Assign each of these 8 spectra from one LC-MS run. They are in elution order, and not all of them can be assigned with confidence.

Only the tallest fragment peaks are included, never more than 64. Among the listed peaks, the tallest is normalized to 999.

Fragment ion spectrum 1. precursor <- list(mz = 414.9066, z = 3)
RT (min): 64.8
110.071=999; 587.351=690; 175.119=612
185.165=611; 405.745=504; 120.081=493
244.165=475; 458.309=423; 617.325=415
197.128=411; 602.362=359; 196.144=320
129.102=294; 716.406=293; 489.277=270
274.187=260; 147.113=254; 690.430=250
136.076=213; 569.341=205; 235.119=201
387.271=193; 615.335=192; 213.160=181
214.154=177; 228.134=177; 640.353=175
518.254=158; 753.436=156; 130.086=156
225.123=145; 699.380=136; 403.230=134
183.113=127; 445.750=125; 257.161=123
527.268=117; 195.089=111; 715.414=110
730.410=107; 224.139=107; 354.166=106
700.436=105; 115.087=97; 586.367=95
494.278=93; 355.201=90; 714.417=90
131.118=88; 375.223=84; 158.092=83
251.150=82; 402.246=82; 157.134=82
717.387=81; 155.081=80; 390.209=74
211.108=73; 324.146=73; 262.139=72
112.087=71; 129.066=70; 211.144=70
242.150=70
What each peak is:
y1 +R	175.119
y4 +ASG	390.209
y5 +H	527.268
y6 +L	640.353
y7 +L	753.436
y8++ +H	445.750
y9++ +P	494.278
y1-NH3	158.092
a2	115.087
immonium H	110.071
immonium R-NH3	112.087
Possible identities:
1. AALPHLLHASGR, 0.95

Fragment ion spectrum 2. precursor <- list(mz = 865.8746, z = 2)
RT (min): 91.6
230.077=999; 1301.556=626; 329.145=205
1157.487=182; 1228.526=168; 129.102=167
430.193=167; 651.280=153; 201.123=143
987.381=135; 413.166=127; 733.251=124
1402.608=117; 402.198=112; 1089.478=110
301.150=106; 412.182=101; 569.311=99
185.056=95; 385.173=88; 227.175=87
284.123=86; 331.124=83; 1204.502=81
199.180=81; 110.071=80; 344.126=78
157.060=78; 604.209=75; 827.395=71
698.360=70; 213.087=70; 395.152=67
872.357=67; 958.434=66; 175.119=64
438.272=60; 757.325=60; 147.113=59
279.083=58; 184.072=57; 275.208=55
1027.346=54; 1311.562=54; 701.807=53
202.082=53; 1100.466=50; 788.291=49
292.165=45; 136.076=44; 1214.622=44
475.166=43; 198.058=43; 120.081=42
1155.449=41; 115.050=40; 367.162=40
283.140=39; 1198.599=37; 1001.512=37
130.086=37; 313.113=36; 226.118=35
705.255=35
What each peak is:
y1 +K	147.113
y2 +K	275.208
y3 +Y	438.272
y4 +M	569.311
y5 +E	698.360
y6 +E	827.395
y7 +M	958.434
y8 +M	1089.478
y9 +D	1204.502
y10 +P	1301.556
y10++	651.280
y11 +T	1402.608
y11++	701.807
b2 +NN(+0.98)	230.077
b3 +V	329.145
b4 +T	430.193
y1-H2O	129.102
y1-NH3	130.086
b4-H2O	412.182
b4-NH3	413.166
a2	202.082
a3	301.150
a4	402.198
internal VT	201.123
internal PD	213.087
internal YK	292.165
internal PDM	344.126
internal PDMM	475.166
internal PDMME	604.209
internal PDMMEE	733.251
immonium Y	136.076
Possible identities:
1. NN(+0.98)VTPDMMEEMYKK, 0.85
2. N(+0.98)NVTPDMMEEMYKK, 0.10

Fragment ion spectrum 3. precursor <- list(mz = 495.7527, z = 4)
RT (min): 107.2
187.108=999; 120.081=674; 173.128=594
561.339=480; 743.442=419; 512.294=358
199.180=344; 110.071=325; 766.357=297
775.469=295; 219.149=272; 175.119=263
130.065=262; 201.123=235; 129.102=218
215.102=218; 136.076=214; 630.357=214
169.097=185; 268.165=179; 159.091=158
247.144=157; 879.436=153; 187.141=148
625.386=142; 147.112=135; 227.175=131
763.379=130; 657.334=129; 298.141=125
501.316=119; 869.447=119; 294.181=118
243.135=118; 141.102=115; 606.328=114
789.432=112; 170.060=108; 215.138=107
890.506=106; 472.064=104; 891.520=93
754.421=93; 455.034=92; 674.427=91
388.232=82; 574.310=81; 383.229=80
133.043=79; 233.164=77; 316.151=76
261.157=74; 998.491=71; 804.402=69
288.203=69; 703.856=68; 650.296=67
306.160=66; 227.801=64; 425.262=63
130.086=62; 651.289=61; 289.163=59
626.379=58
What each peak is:
y1 +R	175.119
y2 +L	288.203
y3 +H	425.262
y4 +S	512.294
y6 +Q(+0.98)L	754.421
y7 +D	869.447
y8 +E	998.491
y12++	703.856
b2 +IS	201.123
a2	173.128
immonium H	110.071
Possible identities:
1. ISIEMHGTLEDQ(+0.98)LSHLR, 0.98

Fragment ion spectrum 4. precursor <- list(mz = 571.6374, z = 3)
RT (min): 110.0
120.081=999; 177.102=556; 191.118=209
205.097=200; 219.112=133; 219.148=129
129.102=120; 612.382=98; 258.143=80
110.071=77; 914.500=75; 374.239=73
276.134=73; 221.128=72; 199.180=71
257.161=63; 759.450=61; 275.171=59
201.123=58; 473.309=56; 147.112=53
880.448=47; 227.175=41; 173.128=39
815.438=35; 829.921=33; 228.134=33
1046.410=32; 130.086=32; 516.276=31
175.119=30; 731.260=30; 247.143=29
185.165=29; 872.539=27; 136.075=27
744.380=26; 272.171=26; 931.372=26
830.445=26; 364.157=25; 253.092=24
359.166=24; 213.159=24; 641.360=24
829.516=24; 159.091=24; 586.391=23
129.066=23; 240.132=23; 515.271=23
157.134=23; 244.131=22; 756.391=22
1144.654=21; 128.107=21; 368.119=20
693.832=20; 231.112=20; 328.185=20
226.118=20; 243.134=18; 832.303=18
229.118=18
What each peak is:
y1 +K	147.112
y3 +GA	275.171
y13++	693.832
b2 +LL	227.175
b10++	515.271
y1-H2O	129.102
y1-NH3	130.086
y2-NH3	201.123
y3-H2O	257.161
y3-NH3	258.143
a2	199.180
immonium H	110.071
Possible identities:
1. LLVAKM(+15.99)GQDGHDRGAK isolated at M+1, 0.50

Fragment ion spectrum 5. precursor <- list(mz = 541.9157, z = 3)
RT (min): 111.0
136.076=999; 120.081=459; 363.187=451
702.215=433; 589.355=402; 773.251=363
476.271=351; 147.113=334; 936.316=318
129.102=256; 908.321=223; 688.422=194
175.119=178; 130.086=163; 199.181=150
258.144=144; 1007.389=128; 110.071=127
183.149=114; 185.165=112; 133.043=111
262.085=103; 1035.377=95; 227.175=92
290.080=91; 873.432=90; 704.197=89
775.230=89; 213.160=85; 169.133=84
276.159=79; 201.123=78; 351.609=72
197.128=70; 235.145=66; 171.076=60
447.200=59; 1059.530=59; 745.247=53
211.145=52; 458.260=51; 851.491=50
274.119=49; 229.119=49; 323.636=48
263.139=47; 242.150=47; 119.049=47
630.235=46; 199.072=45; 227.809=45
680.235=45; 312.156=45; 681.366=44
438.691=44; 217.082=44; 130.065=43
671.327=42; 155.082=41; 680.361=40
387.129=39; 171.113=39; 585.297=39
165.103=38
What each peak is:
y1 +K	147.113
y3 +SE	363.187
y4 +L	476.271
y5 +L	589.355
y6 +V	688.422
y7 +Y	851.491
y9 +D(+21.98)A	1059.530
b2 +C(+57.02)E	290.080
b5 +FQD(+21.98)	702.215
b6 +A	773.251
b7 +Y	936.316
b8 +V	1035.377
y1-H2O	129.102
y1-NH3	130.086
y2-H2O	258.144
y4-H2O	458.260
y10-H2O++	585.297
a1	133.043
a2	262.085
a7	908.321
a8	1007.389
internal VL-CO	185.165
internal SE-H2O	199.072
internal LL-CO	199.181
internal LS	201.123
internal VL	213.160
internal SE	217.082
internal LL	227.175
internal YV-CO	235.145
internal YV	263.139
immonium F	120.081
immonium Y	136.076
Possible identities:
1. C(+57.02)EFQDAYVLLSEK + a sodium ion in place of a proton (+21.982 Da) (site open), 0.90

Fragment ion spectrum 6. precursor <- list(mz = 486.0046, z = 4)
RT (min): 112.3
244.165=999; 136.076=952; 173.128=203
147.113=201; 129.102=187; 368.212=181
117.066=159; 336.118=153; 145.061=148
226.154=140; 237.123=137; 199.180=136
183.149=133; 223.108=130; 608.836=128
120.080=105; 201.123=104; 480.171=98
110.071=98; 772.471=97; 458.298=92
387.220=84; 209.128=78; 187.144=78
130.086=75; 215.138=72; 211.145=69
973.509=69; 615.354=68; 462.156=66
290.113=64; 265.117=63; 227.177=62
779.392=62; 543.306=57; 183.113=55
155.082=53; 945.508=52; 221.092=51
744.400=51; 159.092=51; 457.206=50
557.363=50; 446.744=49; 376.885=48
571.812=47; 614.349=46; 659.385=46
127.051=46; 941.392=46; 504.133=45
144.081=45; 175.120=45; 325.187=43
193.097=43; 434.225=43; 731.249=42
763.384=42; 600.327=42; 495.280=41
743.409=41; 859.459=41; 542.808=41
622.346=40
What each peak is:
y1 +K	147.113
y2 +P	244.165
y4 +TI	458.298
y5 +V	557.363
b2 +GS	145.061
b5 +YGD(+23.96)	504.133
b8 +LGG	731.249
b10 +PI	941.392
y1-H2O	129.102
y1-NH3	130.086
y2-H2O	226.154
b2-H2O	127.051
b3-H2O	290.113
a2	117.066
internal GP	155.082
internal VT-CO	173.128
internal VT-H2O	183.113
internal PI-CO	183.149
internal IT-CO	187.144
internal YG-CO	193.097
internal II-CO	199.180
internal VT	201.123
internal PI	211.145
internal IT	215.138
internal YG	221.092
internal II	227.177
internal LGGP	325.187
immonium Y	136.076
Possible identities:
1. GSYGDLGGPIITTQVTIPK, carrying an aluminium ion in place of three protons (+23.958 Da) at an undetermined site, 0.40

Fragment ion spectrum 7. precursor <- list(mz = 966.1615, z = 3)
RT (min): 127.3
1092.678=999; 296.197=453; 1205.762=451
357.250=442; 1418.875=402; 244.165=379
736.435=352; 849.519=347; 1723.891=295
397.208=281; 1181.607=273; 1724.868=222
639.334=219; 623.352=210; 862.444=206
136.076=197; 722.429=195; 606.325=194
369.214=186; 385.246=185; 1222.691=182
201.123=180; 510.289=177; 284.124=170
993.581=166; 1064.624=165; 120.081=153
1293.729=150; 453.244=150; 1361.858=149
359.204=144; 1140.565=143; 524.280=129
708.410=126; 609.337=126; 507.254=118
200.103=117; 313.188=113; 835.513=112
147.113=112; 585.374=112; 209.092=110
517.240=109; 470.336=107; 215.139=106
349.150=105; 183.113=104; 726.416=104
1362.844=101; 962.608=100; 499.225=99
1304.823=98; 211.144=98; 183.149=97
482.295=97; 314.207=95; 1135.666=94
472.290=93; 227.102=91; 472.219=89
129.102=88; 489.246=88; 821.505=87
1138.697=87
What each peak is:
y3 +SPR	359.204
y4 +L	472.290
y5 +L	585.374
y6 +H	722.429
y7 +L	835.513
y9 +SA	993.581
y10 +A	1064.624
y11 +A	1135.666
y12 +S	1222.691
y13 +A	1293.729
y17	1723.891
y17++	862.444
y23++	1181.607
b4	349.150
b6-H2O	517.240
internal PEG	284.124
internal LLS-H2O	296.197
internal LLS	314.207
internal PEGL	397.208
internal PEGLI	510.289
internal PEGLIE	639.334
immonium F	120.081
Possible identities:
1. GFGSSVPEGLIEPDSMASAASALHLLSPR, 0.90

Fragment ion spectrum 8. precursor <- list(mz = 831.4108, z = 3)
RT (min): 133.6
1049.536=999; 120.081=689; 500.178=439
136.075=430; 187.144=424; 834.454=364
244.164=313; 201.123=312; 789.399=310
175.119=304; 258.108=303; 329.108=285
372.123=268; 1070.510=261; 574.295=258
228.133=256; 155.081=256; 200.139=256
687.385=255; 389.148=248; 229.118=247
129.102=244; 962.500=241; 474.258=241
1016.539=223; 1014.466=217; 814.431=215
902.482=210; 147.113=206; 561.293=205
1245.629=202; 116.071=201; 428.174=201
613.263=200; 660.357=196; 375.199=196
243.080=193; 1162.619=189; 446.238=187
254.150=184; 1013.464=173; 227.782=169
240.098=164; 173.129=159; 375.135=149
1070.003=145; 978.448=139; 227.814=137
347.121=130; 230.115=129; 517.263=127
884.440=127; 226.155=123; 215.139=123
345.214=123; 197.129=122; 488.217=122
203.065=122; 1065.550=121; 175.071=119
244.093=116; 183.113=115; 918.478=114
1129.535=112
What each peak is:
y1 +K	147.113
y2 +P	244.164
y3 +T	345.214
y4 +E	474.258
y5 +S	561.293
y6 +V	660.357
y7 +E	789.399
y8 +L	902.482
y9 +N	1016.539
y11 +TQ	1245.629
b2 +DS	203.065
b4 +GS	347.121
y1-H2O	129.102
y2-H2O	226.155
y4-NH3++	229.118
b4-H2O	329.108
b5-H2O	428.174
b11-H2O	1129.535
a2	175.071
internal MQD	375.135
internal MQDL	488.217
Possible identities:
1. DSGSVMQDLLTVTQNLEVSETPK isolated at M+1, 0.98

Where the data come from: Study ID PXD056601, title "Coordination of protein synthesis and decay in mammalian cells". Organism: Mus musculus. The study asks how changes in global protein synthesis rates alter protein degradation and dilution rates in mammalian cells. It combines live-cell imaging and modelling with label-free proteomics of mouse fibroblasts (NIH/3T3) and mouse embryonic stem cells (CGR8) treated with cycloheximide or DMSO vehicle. Digestion protease: trypsin. Acquisition details: instrument Orbitrap Exploris 480, fragmentation HCD.